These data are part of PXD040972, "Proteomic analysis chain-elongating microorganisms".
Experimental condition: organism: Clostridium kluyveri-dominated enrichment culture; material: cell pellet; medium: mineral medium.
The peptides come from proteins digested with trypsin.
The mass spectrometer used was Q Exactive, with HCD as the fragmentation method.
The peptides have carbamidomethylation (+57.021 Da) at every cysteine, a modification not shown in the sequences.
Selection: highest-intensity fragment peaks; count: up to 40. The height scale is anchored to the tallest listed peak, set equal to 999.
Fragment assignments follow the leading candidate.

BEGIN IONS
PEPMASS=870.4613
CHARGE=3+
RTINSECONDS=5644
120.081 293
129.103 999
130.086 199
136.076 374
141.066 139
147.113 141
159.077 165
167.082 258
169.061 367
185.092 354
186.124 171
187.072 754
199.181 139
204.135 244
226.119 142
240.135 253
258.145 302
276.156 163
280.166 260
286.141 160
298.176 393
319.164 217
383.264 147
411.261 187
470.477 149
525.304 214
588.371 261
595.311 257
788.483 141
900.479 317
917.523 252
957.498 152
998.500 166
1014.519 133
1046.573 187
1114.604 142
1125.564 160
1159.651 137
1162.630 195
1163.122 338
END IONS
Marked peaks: y_1 (147.113), y_2 (276.156), y_5 (588.371), y_7 (788.483), y_8 (917.523), y_9 (1046.573), y_10 (1159.651), y_16 2+ (900.479), y_17 2+ (957.498), y_21 2+ (1162.630), b_2 (187.072), b_3 (286.141), y_1-H2O (129.103), y_1-NH3 (130.086), b_2-H2O (169.061), a_2 (159.077), a_3 (258.145), int. PSI-H2O (280.166), int. PSI (298.176), int. PSII (411.261), int. PSIIN (525.304), y_21 2+ 13C (1163.122)
Ranked matches:
1) EGVPSIINPDDKNALEESIALKEK [0.90]
Formula: C113H189N29O41
Mass error: +1.0 ppm
Share of listed intensity explained: 63%
Bond coverage: 11 of 23
Precursor neutral mass: 2608.362 Da
Residues the ladder does not order: E1-G2, P4-I7, P9-A14, S18-I19, A20-K22